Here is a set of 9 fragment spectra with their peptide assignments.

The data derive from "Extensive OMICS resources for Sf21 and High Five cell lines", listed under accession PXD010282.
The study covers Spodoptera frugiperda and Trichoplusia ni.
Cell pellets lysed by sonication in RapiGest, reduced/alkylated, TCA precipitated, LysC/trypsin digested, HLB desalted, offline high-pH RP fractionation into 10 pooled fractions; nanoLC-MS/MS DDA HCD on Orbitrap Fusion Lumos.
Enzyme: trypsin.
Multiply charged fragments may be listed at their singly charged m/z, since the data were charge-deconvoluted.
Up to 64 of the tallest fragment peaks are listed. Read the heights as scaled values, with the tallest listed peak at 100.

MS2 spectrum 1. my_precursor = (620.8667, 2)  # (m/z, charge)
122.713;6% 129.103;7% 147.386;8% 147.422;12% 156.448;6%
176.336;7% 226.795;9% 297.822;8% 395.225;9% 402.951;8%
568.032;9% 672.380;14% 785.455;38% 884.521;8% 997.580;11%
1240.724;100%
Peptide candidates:
- KDLVIGENKPK (confidence 90%)
Elemental formula: C55H97N15O17
Source protein: Nucleolar protein 12 (LOC113494738, A0A7E5VL20)
Species: Trichoplusia ni
Measured neutral mass: 1239.719 Da
Assigned peaks: 129.103: y1-18 | 672.380: y6 | 785.455: y7 | 884.521: y8 | 997.580: b9 | 1240.724: precursor

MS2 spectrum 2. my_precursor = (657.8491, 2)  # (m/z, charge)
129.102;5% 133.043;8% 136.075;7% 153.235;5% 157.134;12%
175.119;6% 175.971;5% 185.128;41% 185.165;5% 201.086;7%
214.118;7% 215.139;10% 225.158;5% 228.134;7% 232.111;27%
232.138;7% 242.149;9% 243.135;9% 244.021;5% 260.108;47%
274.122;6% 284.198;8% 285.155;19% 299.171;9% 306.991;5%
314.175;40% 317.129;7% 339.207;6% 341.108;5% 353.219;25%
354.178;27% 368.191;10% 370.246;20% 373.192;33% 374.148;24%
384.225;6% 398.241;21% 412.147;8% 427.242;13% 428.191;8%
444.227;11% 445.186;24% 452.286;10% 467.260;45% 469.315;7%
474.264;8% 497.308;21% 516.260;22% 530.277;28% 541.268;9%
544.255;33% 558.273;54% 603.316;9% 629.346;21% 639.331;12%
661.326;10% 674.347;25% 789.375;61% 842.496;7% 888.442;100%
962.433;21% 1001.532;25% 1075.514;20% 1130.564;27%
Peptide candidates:
- LAEIVDAEGEIR (confidence 99%)
Elemental formula: C56H95N15O21
Measured neutral mass: 1313.684 Da
Assigned peaks: 157.134: a2 | 175.119: y1 | 185.128: b2 | 314.175: b3 | 474.264: y4 | 603.316: y5 | 674.347: y6 | 789.375: y7 | 888.442: y8 | 1001.532: y9 | 1130.564: y10

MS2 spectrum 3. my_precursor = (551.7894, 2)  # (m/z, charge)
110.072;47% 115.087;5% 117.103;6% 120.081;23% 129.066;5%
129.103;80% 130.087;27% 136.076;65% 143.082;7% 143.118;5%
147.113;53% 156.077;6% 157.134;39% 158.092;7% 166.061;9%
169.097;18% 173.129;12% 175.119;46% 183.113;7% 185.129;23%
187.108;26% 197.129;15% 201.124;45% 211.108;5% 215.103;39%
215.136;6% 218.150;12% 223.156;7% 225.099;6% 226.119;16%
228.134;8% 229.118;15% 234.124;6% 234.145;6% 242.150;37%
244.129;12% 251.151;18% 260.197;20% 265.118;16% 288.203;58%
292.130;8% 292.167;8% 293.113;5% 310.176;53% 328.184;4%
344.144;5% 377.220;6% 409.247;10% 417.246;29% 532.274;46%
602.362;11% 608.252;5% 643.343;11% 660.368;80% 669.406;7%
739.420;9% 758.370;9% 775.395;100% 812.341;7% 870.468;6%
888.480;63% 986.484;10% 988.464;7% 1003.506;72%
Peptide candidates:
- VDLDKDEIR (confidence 99%)
Elemental formula: C46H79N13O18
Measured neutral mass: 1101.564 Da
Assigned peaks: 158.092: y1-17 | 175.119: y1 | 187.108: a2 | 201.124: internal DL-28 | 215.103: b2 | 229.118: internal DL | 244.129: internal DK | 288.203: y2 | 310.176: b3-18 | 328.184: b3 | 344.144: internal DLD | 417.246: y3 | 532.274: y4 | 643.343: y5-17 | 660.368: y5 | 758.370: y6-17 | 775.395: y6 | 870.468: y7-18 | 888.480: y7 | 986.484: y8-17 | 1003.506: y8

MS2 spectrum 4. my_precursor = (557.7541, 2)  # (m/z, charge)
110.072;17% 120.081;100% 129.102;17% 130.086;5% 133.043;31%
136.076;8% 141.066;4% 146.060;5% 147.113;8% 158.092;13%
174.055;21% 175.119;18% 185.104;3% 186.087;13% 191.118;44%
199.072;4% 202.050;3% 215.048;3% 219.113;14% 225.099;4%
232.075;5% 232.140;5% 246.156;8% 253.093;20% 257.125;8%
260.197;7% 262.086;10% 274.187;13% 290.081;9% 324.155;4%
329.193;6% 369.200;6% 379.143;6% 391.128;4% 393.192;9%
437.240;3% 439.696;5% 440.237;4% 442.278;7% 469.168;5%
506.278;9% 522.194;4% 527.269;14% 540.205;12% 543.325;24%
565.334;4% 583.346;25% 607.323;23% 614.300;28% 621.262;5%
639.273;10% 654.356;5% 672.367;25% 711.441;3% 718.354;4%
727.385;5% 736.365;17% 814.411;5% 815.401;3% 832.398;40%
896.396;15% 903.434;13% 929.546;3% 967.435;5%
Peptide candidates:
- FAC[Carbamidomethyl]ETLM[Oxidation]AR (confidence 99%)
Elemental formula: C46H75N13O15S2
Measured neutral mass: 1113.494 Da
Assigned peaks: 120.081: imm(F) | 133.043: imm(C(cam)) | 158.092: y1-17 | 175.119: y1 | 191.118: a2 | 219.113: b2 | 246.156: y2 | 329.193: y3-64 | 379.143: b3 | 391.128: internal C[Carbamidomethyl]ET | 393.192: y3 | 439.696: y7-18(2+) | 442.278: y4-64 | 506.278: y4 | 543.325: y5-64 | 607.323: y5 | 672.367: y6-64 | 718.354: y6-18 | 736.365: y6 | 832.398: y7-64 | 896.396: y7 | 903.434: y8-64 | 967.435: y8

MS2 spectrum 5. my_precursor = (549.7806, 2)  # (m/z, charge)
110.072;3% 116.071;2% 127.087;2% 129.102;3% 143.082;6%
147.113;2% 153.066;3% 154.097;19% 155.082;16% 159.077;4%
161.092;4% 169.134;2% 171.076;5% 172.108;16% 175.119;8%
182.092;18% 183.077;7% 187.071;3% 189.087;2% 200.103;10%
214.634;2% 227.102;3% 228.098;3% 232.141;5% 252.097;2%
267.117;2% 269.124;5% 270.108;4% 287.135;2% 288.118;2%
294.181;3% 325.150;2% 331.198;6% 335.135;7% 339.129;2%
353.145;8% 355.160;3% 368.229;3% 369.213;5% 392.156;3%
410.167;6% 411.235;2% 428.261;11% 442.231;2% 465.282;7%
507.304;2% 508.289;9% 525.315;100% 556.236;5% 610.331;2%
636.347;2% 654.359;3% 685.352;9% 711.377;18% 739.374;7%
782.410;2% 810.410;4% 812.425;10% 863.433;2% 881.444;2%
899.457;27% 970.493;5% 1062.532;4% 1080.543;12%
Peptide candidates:
- QASTGEPPVGR (confidence 99%)
Elemental formula: C45H75N15O17
Measured neutral mass: 1097.547 Da
Assigned peaks: 159.077: internal AS | 161.092: internal ST-28 | 171.076: internal ST-18 | 172.108: a2 | 175.119: y1 | 182.092: b2-18 | 183.077: b2-17 | 187.071: internal GE | 189.087: internal ST | 200.103: b2 | 227.102: internal EP | 232.141: y2 | 269.124: b3-18 | 270.108: b3-17 | 287.135: b3 | 288.118: internal TGE | 294.181: internal PPV | 411.235: y4-17 | 428.261: y4 | 508.289: y5-17 | 525.315: y5 | 556.236: b6-18 | 636.347: y6-18 | 654.359: y6 | 711.377: y7 | 812.425: y8 | 881.444: y9-18 | 899.457: y9 | 970.493: y10

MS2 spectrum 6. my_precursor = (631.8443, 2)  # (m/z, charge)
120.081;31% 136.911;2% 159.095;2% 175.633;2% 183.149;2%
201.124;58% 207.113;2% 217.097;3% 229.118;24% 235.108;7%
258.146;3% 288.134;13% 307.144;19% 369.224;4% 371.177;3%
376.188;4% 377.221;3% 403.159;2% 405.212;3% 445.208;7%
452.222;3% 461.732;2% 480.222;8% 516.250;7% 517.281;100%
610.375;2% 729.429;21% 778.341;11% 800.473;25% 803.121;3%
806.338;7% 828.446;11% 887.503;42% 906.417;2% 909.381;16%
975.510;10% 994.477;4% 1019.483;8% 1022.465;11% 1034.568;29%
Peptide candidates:
- DIFSAVLPLC[Carbamidomethyl]K (confidence 99%)
Elemental formula: C58H95N13O16S
Measured neutral mass: 1261.674 Da
Assigned peaks: 120.081: imm(F) | 201.124: a2 | 207.113: internal FS-28 | 217.097: internal FS-18 | 229.118: b2 | 235.108: internal FS | 258.146: internal SAV | 307.144: y2 | 371.177: internal PLC[Carbamidomethyl] | 376.188: b3 | 405.212: internal FSAV | 445.208: b4-18 | 516.250: b5-18 | 517.281: y4 | 729.429: y6 | 800.473: y7 | 887.503: y8 | 1034.568: y9

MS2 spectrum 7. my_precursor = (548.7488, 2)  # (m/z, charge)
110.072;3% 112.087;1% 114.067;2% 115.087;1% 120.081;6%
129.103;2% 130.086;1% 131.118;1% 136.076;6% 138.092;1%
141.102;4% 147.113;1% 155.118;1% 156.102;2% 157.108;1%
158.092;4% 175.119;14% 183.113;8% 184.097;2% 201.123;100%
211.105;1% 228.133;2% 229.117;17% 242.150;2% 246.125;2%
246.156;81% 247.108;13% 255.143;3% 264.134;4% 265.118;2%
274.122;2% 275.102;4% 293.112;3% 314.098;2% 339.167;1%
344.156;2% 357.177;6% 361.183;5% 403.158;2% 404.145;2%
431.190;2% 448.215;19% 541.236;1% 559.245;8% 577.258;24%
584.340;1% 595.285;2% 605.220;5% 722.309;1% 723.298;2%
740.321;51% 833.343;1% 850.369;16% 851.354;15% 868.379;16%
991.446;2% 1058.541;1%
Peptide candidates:
- DLQYESDAR (confidence 99%)
Elemental formula: C45H69N13O19
Measured neutral mass: 1095.483 Da
Assigned peaks: 112.087: imm(R-17) | 136.076: imm(Y) | 157.108: y1-18 | 158.092: y1-17 | 175.119: y1 | 201.123: a2 | 229.117: b2 | 242.150: internal LQ | 246.156: y2 | 265.118: internal YE-28 | 275.102: internal YE-18 | 293.112: internal YE | 339.167: b3-18 | 344.156: y3-17 | 357.177: b3 | 361.183: y3 | 431.190: y4-17 | 448.215: y4 | 559.245: y5-18 | 577.258: y5 | 722.309: y6-18 | 723.298: y6-17 | 740.321: y6 | 850.369: y7-18 | 868.379: y7

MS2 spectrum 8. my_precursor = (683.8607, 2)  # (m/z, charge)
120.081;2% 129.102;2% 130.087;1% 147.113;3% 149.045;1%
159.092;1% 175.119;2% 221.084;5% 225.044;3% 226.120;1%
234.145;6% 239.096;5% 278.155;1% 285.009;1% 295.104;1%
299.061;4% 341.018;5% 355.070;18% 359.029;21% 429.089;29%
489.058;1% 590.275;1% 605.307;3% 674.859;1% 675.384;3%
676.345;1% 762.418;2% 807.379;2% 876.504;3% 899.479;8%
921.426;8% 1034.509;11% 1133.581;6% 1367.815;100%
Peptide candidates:
- [Gln->pyro-Glu]-QVSGIHAMNLVSK (confidence 99%)
Elemental formula: C59H99N17O18S
Source protein: Non-structural maintenance of chromosomes element 1 homolog (LOC113496630, A0A7E5VTS0)
Species: Trichoplusia ni
Measured neutral mass: 1365.707 Da
Assigned peaks: 129.102: y1-18 | 130.087: y1-17 | 147.113: y1 | 234.145: y2 | 605.307: b6 | 674.859: precursor-18(2+) | 676.345: b7 | 762.418: y7 | 807.379: b8 | 899.479: y8 | 921.426: b9 | 1034.509: b10 | 1133.581: b11

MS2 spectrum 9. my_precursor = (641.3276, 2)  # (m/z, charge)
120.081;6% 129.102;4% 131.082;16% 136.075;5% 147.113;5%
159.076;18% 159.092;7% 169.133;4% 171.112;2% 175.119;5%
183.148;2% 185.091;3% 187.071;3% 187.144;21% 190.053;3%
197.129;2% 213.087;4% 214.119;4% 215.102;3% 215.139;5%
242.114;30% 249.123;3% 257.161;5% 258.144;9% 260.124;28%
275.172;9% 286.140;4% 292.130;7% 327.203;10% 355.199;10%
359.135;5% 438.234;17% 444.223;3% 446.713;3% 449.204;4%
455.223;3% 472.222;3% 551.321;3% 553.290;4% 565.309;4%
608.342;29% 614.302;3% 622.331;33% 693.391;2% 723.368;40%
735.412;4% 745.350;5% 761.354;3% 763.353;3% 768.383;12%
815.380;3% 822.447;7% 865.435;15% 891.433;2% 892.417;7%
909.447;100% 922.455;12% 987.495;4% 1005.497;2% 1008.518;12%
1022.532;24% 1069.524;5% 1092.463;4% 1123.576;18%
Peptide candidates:
- SATLWDGLYQK (confidence 99%)
Elemental formula: C59H88N14O18
Measured neutral mass: 1280.641 Da
Assigned peaks: 129.102: y1-18 | 131.082: a2 | 136.075: imm(Y) | 147.113: y1 | 159.076: b2 | 159.092: imm(W) | 171.112: internal GL | 187.144: internal TL-28 | 197.129: internal TL-18 | 215.139: internal TL | 242.114: b3-18 | 257.161: y2-18 | 258.144: y2-17 | 260.124: b3 | 275.172: y2 | 286.140: internal DGL | 292.130: internal YQ | 355.199: b4-18 | 359.135: internal WDG | 438.234: y3 | 446.713: y7-17(2+) | 449.204: internal DGLY | 455.223: y7(2+) | 472.222: internal LWDG | 551.321: y4 | 553.290: y9-18(2+) | 608.342: y5 | 723.368: y6 | 891.433: y7-18 | 892.417: y7-17 | 909.447: y7 | 1005.497: y8-17 | 1022.532: y8 | 1123.576: y9